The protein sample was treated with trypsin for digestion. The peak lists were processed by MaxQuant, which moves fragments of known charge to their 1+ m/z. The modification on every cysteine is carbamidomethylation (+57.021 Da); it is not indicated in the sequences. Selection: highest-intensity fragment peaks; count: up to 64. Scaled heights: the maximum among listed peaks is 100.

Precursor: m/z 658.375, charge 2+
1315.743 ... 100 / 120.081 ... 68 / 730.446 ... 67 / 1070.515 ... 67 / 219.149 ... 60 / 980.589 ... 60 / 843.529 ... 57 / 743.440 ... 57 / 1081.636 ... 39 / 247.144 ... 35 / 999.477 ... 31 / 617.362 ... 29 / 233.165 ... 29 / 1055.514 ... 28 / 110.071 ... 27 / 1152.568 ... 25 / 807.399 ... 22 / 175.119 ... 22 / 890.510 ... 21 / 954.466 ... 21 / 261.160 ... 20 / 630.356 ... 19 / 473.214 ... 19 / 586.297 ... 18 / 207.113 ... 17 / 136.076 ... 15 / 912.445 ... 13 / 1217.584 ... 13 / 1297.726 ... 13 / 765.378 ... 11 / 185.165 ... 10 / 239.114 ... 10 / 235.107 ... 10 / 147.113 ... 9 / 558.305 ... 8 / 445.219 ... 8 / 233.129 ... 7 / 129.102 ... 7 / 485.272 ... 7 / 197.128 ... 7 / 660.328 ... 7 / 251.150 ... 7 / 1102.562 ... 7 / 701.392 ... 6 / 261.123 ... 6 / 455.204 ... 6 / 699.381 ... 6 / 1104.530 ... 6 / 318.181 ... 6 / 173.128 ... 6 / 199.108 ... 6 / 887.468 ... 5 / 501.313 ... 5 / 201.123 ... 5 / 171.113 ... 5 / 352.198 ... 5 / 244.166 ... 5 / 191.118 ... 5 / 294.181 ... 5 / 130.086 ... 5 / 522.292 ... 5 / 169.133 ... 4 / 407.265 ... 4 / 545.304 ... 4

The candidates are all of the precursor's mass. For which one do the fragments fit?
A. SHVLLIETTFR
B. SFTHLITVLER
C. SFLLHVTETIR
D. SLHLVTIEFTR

B fits best. The counts of b and y ions that match are 1 for A, 10 for B, 3 for C and 3 for D.

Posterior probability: 0.99
Ion assignments:
H immonium 110.071
F immonium 120.081
y1 175.119
a2 207.113
b2 235.107
int. THL 352.198
a4 445.219
b4-H2O 455.204
b4 473.214
a5 558.305
b5 586.297
y5 617.362
b6 699.381
y6 730.446
y7 843.529
y8 980.589
y9 1081.636
prec 1315.743